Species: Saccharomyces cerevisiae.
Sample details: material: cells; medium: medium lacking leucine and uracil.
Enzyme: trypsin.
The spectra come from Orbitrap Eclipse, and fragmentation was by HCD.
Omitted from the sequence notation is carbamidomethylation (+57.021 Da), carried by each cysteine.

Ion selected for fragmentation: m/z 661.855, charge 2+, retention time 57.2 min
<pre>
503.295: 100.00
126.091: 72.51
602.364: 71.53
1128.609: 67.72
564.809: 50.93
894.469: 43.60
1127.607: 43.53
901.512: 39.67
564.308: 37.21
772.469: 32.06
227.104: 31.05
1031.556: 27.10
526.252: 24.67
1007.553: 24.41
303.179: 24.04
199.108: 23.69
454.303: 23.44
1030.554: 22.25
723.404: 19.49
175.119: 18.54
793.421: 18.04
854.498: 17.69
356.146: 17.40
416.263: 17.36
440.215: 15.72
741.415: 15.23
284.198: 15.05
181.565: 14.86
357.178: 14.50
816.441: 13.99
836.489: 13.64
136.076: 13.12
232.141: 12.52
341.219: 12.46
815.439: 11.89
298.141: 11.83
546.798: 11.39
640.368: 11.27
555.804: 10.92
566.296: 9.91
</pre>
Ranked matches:
* ESVLTNIEVYR (confidence 0.90)
Elemental formula: C58H95N15O20 | Intensity explained: 13% | Bonds covered: 5 of 10 | Protein match: Structural maintenance of chromosomes protein 3 (SMC3, P47037) | Protein's organism: Saccharomyces cerevisiae
Fragment annotation:
ion	m/z
y(7)	894.469
y(8)	1007.553
y(1)	175.119
y(6)	793.421
imm Y	136.076
b(3)-H2O	298.141
y(4)	566.296